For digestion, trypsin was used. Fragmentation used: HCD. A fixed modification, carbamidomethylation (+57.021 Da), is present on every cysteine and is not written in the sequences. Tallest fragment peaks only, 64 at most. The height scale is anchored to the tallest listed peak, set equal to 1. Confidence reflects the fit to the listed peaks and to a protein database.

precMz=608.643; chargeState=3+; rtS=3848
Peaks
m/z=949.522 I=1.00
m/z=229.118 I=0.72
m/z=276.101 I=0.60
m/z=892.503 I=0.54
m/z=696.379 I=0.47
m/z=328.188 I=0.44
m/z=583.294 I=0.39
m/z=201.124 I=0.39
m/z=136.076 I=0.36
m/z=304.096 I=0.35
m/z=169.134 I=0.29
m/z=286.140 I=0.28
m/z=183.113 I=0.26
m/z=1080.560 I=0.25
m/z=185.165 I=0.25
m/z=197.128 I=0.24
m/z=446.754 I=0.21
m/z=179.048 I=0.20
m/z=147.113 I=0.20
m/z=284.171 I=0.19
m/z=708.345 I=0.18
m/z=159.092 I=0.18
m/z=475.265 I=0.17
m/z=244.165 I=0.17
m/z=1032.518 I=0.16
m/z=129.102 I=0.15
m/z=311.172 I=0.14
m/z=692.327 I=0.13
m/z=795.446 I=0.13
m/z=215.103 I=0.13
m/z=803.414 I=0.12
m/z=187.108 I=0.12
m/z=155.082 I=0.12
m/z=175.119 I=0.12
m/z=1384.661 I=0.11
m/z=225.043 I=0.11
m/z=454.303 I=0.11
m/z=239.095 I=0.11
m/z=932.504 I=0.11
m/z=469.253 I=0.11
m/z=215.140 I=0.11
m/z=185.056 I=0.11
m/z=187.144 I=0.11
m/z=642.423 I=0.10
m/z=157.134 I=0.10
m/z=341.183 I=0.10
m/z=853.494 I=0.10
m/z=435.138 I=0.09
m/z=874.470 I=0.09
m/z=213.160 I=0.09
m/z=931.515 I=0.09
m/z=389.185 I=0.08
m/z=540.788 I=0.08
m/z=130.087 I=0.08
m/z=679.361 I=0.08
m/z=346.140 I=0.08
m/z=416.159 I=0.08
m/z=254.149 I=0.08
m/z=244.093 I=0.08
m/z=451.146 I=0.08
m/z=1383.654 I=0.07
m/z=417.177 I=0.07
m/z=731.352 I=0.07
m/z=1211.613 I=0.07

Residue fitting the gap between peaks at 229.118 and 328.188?
The interval measures 99.070 and matches valine (V), residue mass 99.068.

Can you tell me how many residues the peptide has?
Length: 17 residues.

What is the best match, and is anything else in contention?
LDVIGDMMGPVLNNAHK (confident, 99%)

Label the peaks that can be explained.
129.102: y1-H2O | 130.087: y1-NH3 | 147.113: y1 | 155.082: internal GP | 169.134: internal PV-CO | 185.165: internal VI-CO | 187.108: internal DV-CO | 197.128: internal PV | 201.124: a2 | 213.160: internal VI | 215.103: internal DV | 229.118: b2 | 254.149: internal GPV | 284.171: y2 | 286.140: internal IGD | 304.096: internal GDM | 328.188: b3 | 435.138: internal GDMM | 446.754: y8 2+ | 469.253: y4 | 475.265: y9 2+ | 540.788: y10 2+ | 583.294: y5 | 679.361: y6-NH3 | 692.327: y13 2+ | 696.379: y6 | 795.446: y7 | 892.503: y8 | 932.504: y9-NH3 | 949.522: y9 | 1080.560: y10 | 1211.613: y11 | 1383.654: y13 | 1384.661: y13 isotope

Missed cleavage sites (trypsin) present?
None were missed.

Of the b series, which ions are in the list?
b2 and b3.

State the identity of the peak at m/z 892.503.
m/z 892.503 is assigned as y8, that is, the last 8 residues (PVLNNAHK), charge 1+.